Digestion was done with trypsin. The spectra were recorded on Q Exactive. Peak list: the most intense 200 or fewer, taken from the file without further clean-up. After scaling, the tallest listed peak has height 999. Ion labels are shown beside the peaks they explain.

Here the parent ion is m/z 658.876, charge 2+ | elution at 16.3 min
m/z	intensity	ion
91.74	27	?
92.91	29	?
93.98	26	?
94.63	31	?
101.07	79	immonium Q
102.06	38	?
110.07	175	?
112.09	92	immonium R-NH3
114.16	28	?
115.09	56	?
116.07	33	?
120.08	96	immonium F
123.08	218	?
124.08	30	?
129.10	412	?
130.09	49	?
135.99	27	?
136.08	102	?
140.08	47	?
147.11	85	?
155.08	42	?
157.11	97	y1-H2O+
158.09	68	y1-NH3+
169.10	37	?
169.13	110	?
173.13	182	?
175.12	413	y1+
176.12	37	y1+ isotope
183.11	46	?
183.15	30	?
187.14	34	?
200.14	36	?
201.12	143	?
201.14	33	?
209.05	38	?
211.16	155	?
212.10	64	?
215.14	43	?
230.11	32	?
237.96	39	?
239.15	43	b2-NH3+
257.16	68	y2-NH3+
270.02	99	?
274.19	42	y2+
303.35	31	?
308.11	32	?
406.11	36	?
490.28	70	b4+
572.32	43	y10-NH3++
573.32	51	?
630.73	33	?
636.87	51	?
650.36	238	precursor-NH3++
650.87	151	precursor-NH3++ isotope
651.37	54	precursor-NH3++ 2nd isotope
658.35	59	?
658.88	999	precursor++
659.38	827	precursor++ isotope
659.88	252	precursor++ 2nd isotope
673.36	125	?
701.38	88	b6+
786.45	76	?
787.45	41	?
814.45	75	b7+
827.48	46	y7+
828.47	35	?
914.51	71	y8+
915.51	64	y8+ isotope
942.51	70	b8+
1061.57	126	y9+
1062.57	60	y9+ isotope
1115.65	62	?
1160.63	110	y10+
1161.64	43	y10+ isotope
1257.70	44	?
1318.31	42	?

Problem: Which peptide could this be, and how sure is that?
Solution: RVFSPNLQTVR
How sure: very high, 99%
Other possibilities: none close

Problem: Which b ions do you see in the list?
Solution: b4, b6, b7 and b8.

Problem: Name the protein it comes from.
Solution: Large ribosomal subunit protein bL28 (rpmB, A0A0K2GBJ7), residues 27 to 37.